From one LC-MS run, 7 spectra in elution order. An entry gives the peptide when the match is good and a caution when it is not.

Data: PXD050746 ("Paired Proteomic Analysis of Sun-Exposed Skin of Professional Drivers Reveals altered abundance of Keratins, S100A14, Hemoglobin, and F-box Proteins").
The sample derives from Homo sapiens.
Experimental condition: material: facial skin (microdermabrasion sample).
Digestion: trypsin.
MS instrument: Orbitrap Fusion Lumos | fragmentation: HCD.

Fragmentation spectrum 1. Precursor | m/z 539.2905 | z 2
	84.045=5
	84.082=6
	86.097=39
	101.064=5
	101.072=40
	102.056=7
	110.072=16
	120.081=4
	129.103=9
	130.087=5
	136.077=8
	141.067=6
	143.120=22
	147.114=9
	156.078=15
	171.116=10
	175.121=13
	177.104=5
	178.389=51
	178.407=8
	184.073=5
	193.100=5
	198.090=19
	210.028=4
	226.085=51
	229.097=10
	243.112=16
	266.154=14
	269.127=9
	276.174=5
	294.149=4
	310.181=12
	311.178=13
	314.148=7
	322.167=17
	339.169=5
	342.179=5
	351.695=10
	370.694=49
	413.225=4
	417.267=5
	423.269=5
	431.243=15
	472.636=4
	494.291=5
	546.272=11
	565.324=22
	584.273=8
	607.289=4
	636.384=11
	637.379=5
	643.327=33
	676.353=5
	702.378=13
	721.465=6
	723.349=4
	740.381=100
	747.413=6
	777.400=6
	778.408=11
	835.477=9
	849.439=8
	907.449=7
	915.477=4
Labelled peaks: {"147.114": "y(1)+", "310.181": "y(2)+", "423.269": "y(3)+", "494.291": "y(4)+", "565.324": "y(5)+", "636.384": "y(6)+", "835.477": "y(8)+", "243.112": "b(2)+", "314.148": "b(3)+", "584.273": "b(6)+", "129.103": "y(1)-H2O+", "130.087": "y(1)-NH3+", "747.413": "y(7)-NH3+", "226.085": "b(2)-NH3+", "101.072": "a(1)+", "342.179": "internal AQAA", "84.045": "immonium Q-NH3", "84.082": "immonium K-NH3", "86.097": "immonium L/I", "136.077": "immonium Y"}
Proposed peptides:
#1 [+57.0215]-ANAQAAALYK	low, 55%

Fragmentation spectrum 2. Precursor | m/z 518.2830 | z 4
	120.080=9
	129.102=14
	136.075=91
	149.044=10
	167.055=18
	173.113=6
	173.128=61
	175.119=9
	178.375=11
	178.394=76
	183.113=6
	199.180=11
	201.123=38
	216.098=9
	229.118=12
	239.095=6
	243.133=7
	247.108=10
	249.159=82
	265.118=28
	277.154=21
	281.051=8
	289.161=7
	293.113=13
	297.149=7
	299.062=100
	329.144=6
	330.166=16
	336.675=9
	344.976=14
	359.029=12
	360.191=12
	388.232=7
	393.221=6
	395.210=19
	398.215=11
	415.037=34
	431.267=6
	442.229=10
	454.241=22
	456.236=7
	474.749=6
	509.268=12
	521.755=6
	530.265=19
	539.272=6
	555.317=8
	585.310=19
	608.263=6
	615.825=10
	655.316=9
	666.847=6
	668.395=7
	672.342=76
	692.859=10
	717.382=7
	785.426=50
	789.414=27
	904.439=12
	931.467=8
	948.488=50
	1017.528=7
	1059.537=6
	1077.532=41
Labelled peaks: {"175.119": "y(1)+", "456.236": "y(3)+", "297.149": "y(4)++", "789.414": "y(6)+", "395.210": "y(6)++", "904.439": "y(7)+", "1017.528": "y(8)+", "509.268": "y(8)++", "615.825": "y(11)++", "555.317": "b(5)+", "668.395": "b(6)+", "948.488": "b(18)++", "692.859": "y(13)-H2O++", "199.180": "a(2)+"}
Proposed peptides:
#1 LLEAQIATGGVIDPVHSH[+57.0215]R	moderate, 65%
#2 LLEAQIATGGVIDPVH[+57.0215]SHR	very low, 10%
The fragments leave the site open.

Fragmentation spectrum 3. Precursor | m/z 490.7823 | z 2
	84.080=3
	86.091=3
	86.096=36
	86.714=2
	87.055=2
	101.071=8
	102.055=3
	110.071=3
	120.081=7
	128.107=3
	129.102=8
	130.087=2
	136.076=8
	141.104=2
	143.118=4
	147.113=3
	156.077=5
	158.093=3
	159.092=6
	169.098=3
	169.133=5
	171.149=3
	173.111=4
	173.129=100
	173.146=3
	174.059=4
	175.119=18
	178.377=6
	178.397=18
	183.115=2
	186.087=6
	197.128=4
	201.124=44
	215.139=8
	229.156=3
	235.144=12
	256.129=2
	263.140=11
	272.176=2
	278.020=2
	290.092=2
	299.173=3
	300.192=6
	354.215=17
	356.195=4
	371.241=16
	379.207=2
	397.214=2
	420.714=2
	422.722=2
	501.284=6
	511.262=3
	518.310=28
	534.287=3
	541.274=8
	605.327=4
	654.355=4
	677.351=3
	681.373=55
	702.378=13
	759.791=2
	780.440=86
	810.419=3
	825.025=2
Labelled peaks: {"175.119": "y(1)+", "371.241": "y(3)+", "518.310": "y(4)+", "681.373": "y(5)+", "780.440": "y(6)+", "201.124": "b(2)+", "300.192": "b(3)+", "158.093": "y(1)-NH3+", "354.215": "y(3)-NH3+", "501.284": "y(4)-NH3+", "183.115": "b(2)-H2O+", "173.129": "a(2)+", "169.133": "internal PV-CO", "197.128": "internal PV", "235.144": "internal VY-CO", "263.140": "internal VY", "120.081": "immonium F", "136.076": "immonium Y"}
Proposed peptides:
#1 TVVYFPVR	very high, 99%
Precursor mass error: +1.0 ppm; Cleavages seen: 5 of 7; Termini: one end was not made by the enzyme; Residues whose order the peaks leave open: T1-V2, P6-V7

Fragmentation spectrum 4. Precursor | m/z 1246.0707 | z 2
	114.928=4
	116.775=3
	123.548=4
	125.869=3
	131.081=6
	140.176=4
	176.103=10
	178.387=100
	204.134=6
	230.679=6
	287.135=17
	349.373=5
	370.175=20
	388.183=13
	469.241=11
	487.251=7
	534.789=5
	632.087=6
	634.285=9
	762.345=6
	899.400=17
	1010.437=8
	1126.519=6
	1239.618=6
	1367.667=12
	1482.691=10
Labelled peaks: {"204.134": "y(2)+", "634.285": "y(5)+", "762.345": "y(6)+", "899.400": "y(7)+", "1126.519": "y(9)+", "1239.618": "y(10)+", "1367.667": "y(12)+", "1482.691": "y(13)+", "287.135": "b(2)+", "388.183": "b(3)+", "487.251": "b(4)+", "1010.437": "y(8)-NH3+", "370.175": "b(3)-H2O+", "469.241": "b(4)-H2O+", "131.081": "a(1)+"}
Proposed peptides:
#1 [+57.0215]-TQTVC[+57.0215]NFTDGALVQHQEWDGK	moderate, 75%

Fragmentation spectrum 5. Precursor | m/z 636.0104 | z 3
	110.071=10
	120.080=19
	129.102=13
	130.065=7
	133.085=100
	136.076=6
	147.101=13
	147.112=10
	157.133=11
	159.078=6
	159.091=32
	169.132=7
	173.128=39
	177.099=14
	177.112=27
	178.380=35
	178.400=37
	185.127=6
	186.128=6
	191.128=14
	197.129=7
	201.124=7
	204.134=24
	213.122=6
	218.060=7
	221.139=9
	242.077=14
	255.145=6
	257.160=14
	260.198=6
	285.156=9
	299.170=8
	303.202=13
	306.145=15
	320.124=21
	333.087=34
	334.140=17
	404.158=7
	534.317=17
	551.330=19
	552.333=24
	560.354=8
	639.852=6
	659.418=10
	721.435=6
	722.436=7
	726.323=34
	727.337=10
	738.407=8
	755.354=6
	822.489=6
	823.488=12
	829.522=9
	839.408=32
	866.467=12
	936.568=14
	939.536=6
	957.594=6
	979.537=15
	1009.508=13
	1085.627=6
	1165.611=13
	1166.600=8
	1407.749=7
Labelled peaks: {"738.407": "y(6)+", "866.467": "y(7)+", "979.537": "y(8)+", "1165.611": "y(9)+", "639.852": "y(10)++", "1407.749": "y(11)+", "201.124": "b(2)+", "173.128": "a(2)+", "110.071": "immonium H"}
Proposed peptides:
#1 TVNALEIE[+57.0215]LQAQHNLR	low, 40%

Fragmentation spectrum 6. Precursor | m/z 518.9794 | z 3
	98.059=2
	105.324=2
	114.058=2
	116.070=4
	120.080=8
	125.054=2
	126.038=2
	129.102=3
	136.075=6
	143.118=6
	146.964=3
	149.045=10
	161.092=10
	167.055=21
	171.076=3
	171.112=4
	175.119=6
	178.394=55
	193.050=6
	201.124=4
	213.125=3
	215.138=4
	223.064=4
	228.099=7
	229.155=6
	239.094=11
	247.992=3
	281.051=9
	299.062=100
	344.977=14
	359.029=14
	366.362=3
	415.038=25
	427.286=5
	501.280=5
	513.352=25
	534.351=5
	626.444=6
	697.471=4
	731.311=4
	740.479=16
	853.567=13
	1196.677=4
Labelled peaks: {"175.119": "y(1)+", "513.352": "y(4)+", "740.479": "y(6)+", "853.567": "y(7)+", "427.286": "y(7)++", "534.351": "y(9)++", "171.076": "b(2)-H2O+", "228.099": "b(3)-H2O+", "161.092": "a(2)+"}
Proposed peptides:
#1 TSGLETLLNIPIKR	high, 90%
Precursor mass error: +1.5 ppm; Cleavages seen: 5 of 13; Termini: one end was not made by the enzyme; Residues whose order the peaks leave open: T1-E5, T6-L7, N9-I10, P11-K13

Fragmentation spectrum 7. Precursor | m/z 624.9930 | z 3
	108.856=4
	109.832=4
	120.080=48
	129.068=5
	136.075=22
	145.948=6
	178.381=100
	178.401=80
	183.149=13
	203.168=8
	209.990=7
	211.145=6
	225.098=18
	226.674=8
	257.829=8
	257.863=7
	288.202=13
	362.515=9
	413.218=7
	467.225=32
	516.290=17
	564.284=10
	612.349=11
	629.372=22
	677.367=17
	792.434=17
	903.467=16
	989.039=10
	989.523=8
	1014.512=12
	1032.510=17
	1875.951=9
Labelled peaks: {"288.202": "y(2)+", "516.290": "y(4)+", "629.372": "y(5)+", "792.434": "y(6)+", "467.225": "b(4)+", "564.284": "b(5)+", "677.367": "b(6)+", "612.349": "y(5)-NH3+", "903.467": "y(7)-NH3+", "1032.510": "y(8)-NH3+", "225.098": "b(2)-H2O+", "183.149": "internal PL-CO", "211.145": "internal PL", "120.080": "immonium F", "136.075": "immonium Y"}
Proposed peptides:
#1 QNLE[-18.0106]PLFEQYINNLR	low, 55%
#2 QNLEPLFE[-18.0106]QYINNLR	very low, 30%
The fragments leave the site open.